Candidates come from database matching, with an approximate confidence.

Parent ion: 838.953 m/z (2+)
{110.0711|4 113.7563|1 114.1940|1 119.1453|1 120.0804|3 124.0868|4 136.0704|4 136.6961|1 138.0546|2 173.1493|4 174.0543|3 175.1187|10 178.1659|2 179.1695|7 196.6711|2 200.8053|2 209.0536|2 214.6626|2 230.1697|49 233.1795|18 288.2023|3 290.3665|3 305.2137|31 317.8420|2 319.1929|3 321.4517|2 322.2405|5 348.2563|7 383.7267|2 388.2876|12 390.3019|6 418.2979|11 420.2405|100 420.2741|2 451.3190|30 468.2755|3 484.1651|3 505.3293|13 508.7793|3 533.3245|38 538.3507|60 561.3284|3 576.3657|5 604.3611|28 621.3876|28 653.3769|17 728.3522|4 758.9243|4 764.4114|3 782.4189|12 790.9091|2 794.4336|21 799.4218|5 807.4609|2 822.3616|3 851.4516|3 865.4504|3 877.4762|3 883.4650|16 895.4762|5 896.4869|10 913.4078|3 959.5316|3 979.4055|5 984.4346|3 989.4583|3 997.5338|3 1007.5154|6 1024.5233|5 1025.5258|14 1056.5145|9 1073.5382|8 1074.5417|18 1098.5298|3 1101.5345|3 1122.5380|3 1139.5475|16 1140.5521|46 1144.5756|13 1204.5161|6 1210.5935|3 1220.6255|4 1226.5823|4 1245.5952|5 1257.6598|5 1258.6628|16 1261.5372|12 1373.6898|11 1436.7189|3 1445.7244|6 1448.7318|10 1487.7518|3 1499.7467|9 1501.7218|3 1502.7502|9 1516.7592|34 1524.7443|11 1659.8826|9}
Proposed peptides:
1. [TMTpro]-DIAW[Trp->Kynurenin]TEDSK[TMTpro], 0.90
Mods: a TMTpro tag on the N-terminus, oxidation to kynurenine on W4 and a TMTpro tag on K9
Formula: C61[13C]14H119N13[15N]4O25
Monoisotopic mass: 1675.8914 Da
Share of listed intensity explained: 46%
Bonds covered: 8 of 8
Protein: WD repeat-containing protein 1 (Wdr1, O88342)
Position in protein: 107-115
Protein's organism: Mus musculus
Order taken from the database: none
Peak labels: 451.3190: y_1 | 538.3507: y_2 | 653.3769: y_3 | 782.4189: y_4 | 883.4650: y_5 | 1073.5382: y_6 | 1144.5756: y_7 | 1257.6598: y_8 | 420.2405: b_1 | 533.3245: b_2 | 604.3611: b_3 | 794.4336: b_4 | 895.4762: b_5 | 1024.5233: b_6 | 1139.5475: b_7 | 1226.5823: b_8 | 764.4114: y_4-H2O | 865.4504: y_5-H2O | 1056.5145: y_6-NH3 | 877.4762: b_5-H2O | 505.3293: a_2 | 576.3657: a_3 | 305.2137: whole tag

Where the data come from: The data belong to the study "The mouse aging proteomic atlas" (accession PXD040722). Sample organism: Mus musculus. Recorded for this sample: strain: C57BL/6J; genotype: wild type; mixed in run: ages 6, 15, 24 and 30 months. Protease: trypsin. The instrument was Orbitrap Fusion Lumos.